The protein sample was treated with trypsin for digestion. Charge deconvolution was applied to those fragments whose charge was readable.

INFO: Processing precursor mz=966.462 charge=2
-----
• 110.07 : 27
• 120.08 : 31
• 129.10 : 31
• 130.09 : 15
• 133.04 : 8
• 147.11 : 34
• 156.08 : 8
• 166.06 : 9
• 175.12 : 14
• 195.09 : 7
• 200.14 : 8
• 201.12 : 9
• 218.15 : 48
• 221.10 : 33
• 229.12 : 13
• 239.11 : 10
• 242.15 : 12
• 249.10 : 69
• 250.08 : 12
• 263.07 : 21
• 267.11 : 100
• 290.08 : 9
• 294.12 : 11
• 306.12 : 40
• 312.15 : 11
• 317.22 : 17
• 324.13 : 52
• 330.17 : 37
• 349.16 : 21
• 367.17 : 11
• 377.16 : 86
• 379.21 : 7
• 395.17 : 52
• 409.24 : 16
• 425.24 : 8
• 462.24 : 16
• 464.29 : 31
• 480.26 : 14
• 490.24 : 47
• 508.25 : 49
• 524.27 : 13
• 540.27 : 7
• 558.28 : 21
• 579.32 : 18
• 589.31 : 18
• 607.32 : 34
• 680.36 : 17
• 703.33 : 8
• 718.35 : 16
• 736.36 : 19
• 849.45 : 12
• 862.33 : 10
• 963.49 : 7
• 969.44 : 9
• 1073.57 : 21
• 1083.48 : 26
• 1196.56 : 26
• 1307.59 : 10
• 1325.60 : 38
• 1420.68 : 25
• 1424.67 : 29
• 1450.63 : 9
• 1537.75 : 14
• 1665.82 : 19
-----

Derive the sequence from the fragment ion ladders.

Neutral precursor mass: 1930.909 Da, from m/z 966.462 at charge 2+.

y ladder from the C-terminus, baseline water + proton = 19.018:
y1 147.11: +128.09 = K
y2 218.15: +71.04 = A
y3 317.22: +99.07 = V
y4 464.29: +147.07 = F
y5 579.32: +115.03 = D
y6 680.36: +101.04 = T
y8 969.44: +289.08 = a gap consistent with C(+57.02) + E
y9 1083.48: +114.04 = N
y10 1196.56: +113.08 = L/I
y11 1325.60: +129.04 = E
y12 1424.67: +99.07 = V
y13 1537.75: +113.08 = L/I
y? 1665.82: +128.07 = a gap consistent with Q, or A + G
From the last y ion to the intact peptide (MH+): 266.10 = a gap consistent with E + H

b ions in order from the N-terminus, measured from a proton (1.007):
b2 267.11: +266.10 = a gap consistent with E + H
b3 324.13: +57.02 = G
b4 395.17: +71.04 = A
b5 508.25: +113.08 = L/I
b6 607.32: +99.07 = V
b7 736.36: +129.04 = E
b8 849.45: +113.09 = L/I
b9 963.49: +114.04 = N

The steps fix <266.10>GALVELN<289.08>TDFVAK, where a mass stands for residues that they leave open. L = Leu or Ile.

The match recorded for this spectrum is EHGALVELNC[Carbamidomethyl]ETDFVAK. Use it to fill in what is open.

- EH: calculated 266.102, observed 266.10
- C[Carbamidomethyl]E: calculated 289.073, observed 289.08
Its calculated mass is 1930.909 Da, and the precursor gives 1930.909.

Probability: 0.99
Fragment assignments: 267.11: b2, 377.16: b4-H2O, 249.10: b2-H2O, 395.17: b4, 324.13: b3, 508.25: b5, 218.15: y2, 490.24: b5-H2O, 306.12: b3-H2O, 1325.60: y11, 147.11: y1, 607.32: b6, 120.08: immonium F, 129.10: y1-H2O, 464.29: y4, 1424.67: y12, 110.07: immonium H, 1083.48: y9, 1196.56: y10, 1665.82: y15, 736.36: b7, 579.32: y5, 589.31: b6-H2O, 317.22: y3, 680.36: y6, 718.35: b7-H2O, 130.09: y1-NH3, 1537.75: y13, 480.26: a5, 229.12: internal VE, 849.45: b8, 242.15: internal GAL, 367.17: a4, 239.11: a2, 1307.59: y11-H2O, 201.12: y2-NH3, 290.08: internal C[Carbamidomethyl]E, 1450.63: b13-H2O, 969.44: y8, 200.14: y2-H2O, 133.04: immonium C(cam), 195.09: internal HG, 379.21: internal HGAL, 963.49: b9